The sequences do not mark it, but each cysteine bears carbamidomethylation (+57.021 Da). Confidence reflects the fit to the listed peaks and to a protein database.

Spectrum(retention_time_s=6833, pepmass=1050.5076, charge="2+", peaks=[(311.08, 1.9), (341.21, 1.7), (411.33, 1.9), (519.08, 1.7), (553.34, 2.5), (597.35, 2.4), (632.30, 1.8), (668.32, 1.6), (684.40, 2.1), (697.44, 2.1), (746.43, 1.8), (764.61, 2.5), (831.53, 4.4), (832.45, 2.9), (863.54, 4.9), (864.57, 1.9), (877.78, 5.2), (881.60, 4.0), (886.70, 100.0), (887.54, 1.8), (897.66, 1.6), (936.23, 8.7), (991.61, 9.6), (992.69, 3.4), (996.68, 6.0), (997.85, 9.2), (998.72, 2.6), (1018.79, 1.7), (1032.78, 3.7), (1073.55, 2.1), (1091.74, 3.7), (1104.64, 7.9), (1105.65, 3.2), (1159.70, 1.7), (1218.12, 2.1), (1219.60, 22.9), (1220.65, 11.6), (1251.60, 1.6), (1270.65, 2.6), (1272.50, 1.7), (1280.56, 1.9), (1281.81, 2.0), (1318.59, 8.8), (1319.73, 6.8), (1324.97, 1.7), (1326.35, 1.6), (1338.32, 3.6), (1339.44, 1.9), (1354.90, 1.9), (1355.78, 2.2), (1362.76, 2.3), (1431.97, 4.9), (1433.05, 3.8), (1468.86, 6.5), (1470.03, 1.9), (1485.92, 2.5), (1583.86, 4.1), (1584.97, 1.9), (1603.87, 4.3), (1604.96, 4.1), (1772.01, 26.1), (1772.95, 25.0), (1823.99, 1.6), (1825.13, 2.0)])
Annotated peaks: 411.33 y3, 597.35 y5, 684.40 y6, 764.61 b9-H2O, 831.53 y7, 832.45 y7 isotope, 863.54 b10-H2O, 864.57 b10-H2O isotope, 881.60 b10, 886.70 y16++, 936.23 y17++, 991.61 y8, 992.69 y8 isotope, 996.68 b11, 1091.74 b12-H2O, 1104.64 y9, 1105.65 y9 isotope, 1219.60 y10, 1220.65 y10 isotope, 1318.59 y11, 1319.73 y11 isotope, 1431.97 y12, 1433.05 y12 isotope, 1485.92 b15-H2O, 1603.87 y14, 1604.96 y14 isotope, 1772.01 y16, 1772.95 y16 isotope
Top hit: AGTVPAGDLVDLCFSGEYTK 90%
Elemental formula: C92H142N22O32S
Calculated mass: 2098.9881 Da
Precursor error: +6.0 ppm
Share of listed intensity explained: 76%
Protein match: Probable butyrate kinase (buk, P54532)
Protein's organism: Bacillus subtilis
Measured neutral mass: 2099.001 Da

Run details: Organism: Bacillus subtilis subsp. subtilis str. 168. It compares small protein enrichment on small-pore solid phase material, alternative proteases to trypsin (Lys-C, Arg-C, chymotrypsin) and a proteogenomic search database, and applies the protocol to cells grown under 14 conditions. Proteins were subjected to digestion with trypsin. Which fragmentation method? CID. Low-resolution MS/MS; allow 0.5 m/z on fragment masses.